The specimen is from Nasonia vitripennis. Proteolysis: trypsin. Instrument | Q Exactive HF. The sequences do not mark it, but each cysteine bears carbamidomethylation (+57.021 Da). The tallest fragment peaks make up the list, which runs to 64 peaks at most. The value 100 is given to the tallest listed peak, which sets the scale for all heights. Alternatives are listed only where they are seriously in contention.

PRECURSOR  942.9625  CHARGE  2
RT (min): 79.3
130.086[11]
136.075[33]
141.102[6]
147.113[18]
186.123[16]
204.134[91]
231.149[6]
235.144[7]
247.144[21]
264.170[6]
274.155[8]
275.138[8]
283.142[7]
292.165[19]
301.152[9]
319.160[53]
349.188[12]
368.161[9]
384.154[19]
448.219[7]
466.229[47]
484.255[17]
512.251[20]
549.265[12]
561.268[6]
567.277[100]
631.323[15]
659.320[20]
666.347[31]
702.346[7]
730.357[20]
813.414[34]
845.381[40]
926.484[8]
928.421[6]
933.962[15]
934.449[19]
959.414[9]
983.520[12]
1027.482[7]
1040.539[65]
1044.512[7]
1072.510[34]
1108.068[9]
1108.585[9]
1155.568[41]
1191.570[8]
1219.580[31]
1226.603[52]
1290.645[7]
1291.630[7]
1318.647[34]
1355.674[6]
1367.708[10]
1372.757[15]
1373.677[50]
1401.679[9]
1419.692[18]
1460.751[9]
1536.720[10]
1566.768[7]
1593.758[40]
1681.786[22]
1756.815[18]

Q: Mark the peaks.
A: 147.113 = y1, 204.134 = y2, 319.160 = y3, 466.229 = y4, 567.277 = y5, 666.347 = y6, 813.414 = y7, 983.520 = y9, 1040.539 = y10, 1155.568 = y11, 1226.603 = y12, 1373.677 = y13, 1536.720 = y14, 1593.758 = y15, 1756.815 = y16, 292.165 = b2, 349.188 = b3, 512.251 = b4, 659.320 = b5, 730.357 = b6, 845.381 = b7, 1072.510 = b10, 1219.580 = b11, 1318.647 = b12, 1419.692 = b13, 1566.768 = b14, 1681.786 = b15, 130.086 = y1-NH3, 186.123 = y2-H2O, 301.152 = y3-H2O, 448.219 = y4-H2O, 549.265 = y5-H2O, 1355.674 = y13-H2O, 274.155 = b2-H2O, 275.138 = b2-NH3, 1401.679 = b13-H2O, 264.170 = a2, 484.255 = a4, 631.323 = a5, 1044.512 = a10, 1290.645 = a12, 933.962 = prec-H2O++, 934.449 = prec-NH3++, 247.144 = int(FV), 368.161 = int(GYF), 384.154 = int(YGY), 136.075 = imm. Y

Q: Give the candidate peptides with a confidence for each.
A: KYGYFADGGLFVTFDGK
Certainty: very high